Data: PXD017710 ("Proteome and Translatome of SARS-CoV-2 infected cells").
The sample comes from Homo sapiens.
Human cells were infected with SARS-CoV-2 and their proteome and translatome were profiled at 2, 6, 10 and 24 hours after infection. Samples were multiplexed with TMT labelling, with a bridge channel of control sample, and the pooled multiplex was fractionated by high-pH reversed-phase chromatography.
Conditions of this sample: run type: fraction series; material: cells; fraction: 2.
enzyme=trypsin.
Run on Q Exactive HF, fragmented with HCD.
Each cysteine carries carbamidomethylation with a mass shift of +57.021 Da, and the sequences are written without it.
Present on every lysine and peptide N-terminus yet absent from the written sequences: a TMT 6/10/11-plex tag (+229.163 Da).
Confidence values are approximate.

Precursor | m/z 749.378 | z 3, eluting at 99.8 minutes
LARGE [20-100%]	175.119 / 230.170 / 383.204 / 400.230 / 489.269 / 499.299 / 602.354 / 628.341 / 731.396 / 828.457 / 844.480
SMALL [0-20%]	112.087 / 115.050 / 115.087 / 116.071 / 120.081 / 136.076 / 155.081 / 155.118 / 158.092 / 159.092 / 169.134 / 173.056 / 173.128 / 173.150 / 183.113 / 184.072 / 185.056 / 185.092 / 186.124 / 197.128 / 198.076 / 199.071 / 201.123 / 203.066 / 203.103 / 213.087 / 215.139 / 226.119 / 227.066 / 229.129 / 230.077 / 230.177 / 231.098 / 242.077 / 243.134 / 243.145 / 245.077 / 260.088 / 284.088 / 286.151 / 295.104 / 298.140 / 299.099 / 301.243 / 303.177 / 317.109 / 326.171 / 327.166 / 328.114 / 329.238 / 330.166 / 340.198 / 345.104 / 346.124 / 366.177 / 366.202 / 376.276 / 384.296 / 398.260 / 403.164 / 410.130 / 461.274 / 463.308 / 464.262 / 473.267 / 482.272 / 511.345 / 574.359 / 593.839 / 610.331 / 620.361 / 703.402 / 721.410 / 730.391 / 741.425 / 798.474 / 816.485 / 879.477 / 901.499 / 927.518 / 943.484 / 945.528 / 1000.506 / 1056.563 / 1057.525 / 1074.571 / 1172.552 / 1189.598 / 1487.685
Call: VCLEITEDGGDSIEVPGAR (confidence 0.99)
Modified residues: only the fixed ones
Chemical formula: C91[13C]4H157N24[15N]O35S
Monoisotopic mass: 2245.1099 Da
Cleavages seen: 17 of 18
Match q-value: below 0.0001
Protein match: Serpin B5 (SERPINB5, P36952)
Species: Homo sapiens
Measured neutral mass: 2245.112 Da
Order not shown by the fragments: G17-A18
Assigned peaks:
731.40: b4
400.23: y4
628.34: y6
489.27: b2
383.20: y4-17
844.48: b5
499.30: y5
602.35: b3
175.12: y1
230.17: intact tag
828.46: y8
703.40: a4
329.24: b1
945.53: b6
741.43: y7
574.36: a3
1057.53: y11
173.13: internal SI-28
155.08: internal PG
226.12: internal PGA
927.52: b6-18
197.13: internal VP
231.10: internal TE
203.10: internal TE-28
230.08: internal DGG
158.09: y1-17
201.12: internal SI
301.24: a1
243.13: internal LE
346.12: internal TED
215.14: internal IT
1189.60: b8
816.49: a5
610.33: y6-18
173.06: internal DG
1172.55: y12
345.10: internal DGGD
1000.51: y10
203.07: internal DS
227.07: internal ED-18
286.15: y3-17
943.48: y9
213.09: internal TE-18
461.27: a2
1074.57: b7
260.09: internal GDS
303.18: y3
183.11: internal SI-18
482.27: y5-17
328.11: internal TED-18
245.08: internal ED
330.17: internal SIE
326.17: internal EVP
403.16: internal CLE
317.11: internal GGDS
185.06: internal DS-18
242.08: internal GDS-18
229.13: y2-17
115.05: internal GG
112.09: immonium R-17
1056.56: b7-18
1487.69: b12-18
169.13: internal VP-28